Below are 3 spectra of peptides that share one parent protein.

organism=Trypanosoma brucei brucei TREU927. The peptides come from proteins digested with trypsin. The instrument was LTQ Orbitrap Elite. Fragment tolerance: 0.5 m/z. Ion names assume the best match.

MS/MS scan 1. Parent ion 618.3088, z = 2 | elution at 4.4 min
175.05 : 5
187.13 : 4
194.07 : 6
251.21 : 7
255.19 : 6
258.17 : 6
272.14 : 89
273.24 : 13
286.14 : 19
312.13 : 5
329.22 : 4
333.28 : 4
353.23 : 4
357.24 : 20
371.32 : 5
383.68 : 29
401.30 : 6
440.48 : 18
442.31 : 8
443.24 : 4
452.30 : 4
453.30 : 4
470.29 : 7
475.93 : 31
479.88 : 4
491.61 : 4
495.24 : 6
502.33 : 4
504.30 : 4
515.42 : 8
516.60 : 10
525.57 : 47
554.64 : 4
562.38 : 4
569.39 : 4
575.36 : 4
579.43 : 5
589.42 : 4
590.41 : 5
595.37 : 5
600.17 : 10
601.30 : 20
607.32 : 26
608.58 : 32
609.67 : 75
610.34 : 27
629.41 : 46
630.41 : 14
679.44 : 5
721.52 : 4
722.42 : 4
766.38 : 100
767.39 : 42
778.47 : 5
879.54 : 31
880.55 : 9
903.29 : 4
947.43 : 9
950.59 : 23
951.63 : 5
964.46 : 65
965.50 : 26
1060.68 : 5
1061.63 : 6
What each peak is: y1 175.05, b2 187.13, y2-NH3 255.19, a3 258.17, y2 272.14, b3 286.14, a4 329.22, b4 357.24, y6(2+) 383.68, y3 401.30, y7(2+) 440.48, a5 442.31, b5-H2O 452.30, b5 470.29, y8(2+) 475.93, y4 515.42, y9(2+) 525.57, b6-H2O 589.42, b6 607.32, prec-H2O(2+) 609.67, y5 629.41, y5+i 630.41, b7 721.52, y6 766.38, y6+i 767.39, y7 879.54, y7+i 880.55, b9-NH3 947.43, y8 950.59, y8+i 951.63, b9 964.46, b9+i 965.50, b10 1061.63
Sequence: GEVALHNNEPR
Conf.: 99%

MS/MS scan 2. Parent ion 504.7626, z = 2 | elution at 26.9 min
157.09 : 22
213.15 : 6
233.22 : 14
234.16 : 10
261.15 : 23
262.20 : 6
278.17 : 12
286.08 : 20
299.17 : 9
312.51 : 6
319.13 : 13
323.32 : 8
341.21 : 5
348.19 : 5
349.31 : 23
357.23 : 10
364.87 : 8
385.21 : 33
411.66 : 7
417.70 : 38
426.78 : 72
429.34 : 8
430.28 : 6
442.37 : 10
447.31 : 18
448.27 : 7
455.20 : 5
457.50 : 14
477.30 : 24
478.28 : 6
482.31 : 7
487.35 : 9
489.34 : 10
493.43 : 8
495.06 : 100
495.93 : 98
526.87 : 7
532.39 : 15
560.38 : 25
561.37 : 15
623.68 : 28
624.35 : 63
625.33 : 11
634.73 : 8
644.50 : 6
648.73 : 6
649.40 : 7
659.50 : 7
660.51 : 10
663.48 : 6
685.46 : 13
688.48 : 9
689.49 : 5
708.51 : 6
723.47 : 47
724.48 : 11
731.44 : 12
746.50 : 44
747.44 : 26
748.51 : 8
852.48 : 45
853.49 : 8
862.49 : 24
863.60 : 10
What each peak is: b2 157.09, y2-NH3 261.15, y2 278.17, b3 286.08, y3 349.31, a4 357.23, b4 385.21, y7(2+) 426.78, y4 477.30, y4+i 478.28, b5 532.39, y5 624.35, y5+i 625.33, b6 660.51, y6 723.47, y6+i 724.48, b7 731.44, y7 852.48, y7+i 853.49, b8 862.49, b8+i 863.60
Sequence: GVEVFQAMK
Conf.: 99%

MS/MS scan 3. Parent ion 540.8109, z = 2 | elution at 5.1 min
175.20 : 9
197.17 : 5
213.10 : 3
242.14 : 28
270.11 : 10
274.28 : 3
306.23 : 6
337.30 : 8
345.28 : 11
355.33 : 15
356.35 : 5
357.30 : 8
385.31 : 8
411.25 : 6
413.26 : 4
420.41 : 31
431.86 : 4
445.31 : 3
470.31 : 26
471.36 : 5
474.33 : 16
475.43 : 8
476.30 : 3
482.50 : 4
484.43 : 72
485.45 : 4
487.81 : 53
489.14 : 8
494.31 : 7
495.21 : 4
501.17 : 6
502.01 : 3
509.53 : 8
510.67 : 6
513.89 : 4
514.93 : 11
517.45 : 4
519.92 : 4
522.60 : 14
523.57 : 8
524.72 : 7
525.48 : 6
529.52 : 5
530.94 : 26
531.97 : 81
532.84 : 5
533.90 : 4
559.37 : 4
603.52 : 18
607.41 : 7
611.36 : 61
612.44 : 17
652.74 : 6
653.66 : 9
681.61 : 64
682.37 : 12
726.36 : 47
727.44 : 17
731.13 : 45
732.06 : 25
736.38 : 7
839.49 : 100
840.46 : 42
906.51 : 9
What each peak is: y1 175.20, b2 242.14, y2 274.28, y5(2+) 306.23, b3-H2O 337.30, y3 345.28, b3 355.33, b3+i 356.35, y7(2+) 420.41, b4 470.31, b4+i 471.36, y4 474.33, y8(2+) 484.43, prec-H2O(2+) 531.97, b5 607.41, y5 611.36, y5+i 612.44, y6 726.36, y6+i 727.44, b6 736.38, y7 839.49, y7+i 840.46, b8 906.51
Sequence: LKLDHEAVR
Conf.: 99%

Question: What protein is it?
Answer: Pentacotripeptide-repeat region of PRORP domain-containing protein (Tb03.26J7.930, Q580I7).

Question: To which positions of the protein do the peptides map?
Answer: GVEVFQAMK (263-271), LKLDHEAVR (325-333), GEVALHNNEPR (554-564).

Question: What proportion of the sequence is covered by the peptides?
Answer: The peptides include 29 of the 675 residues of the protein (4%).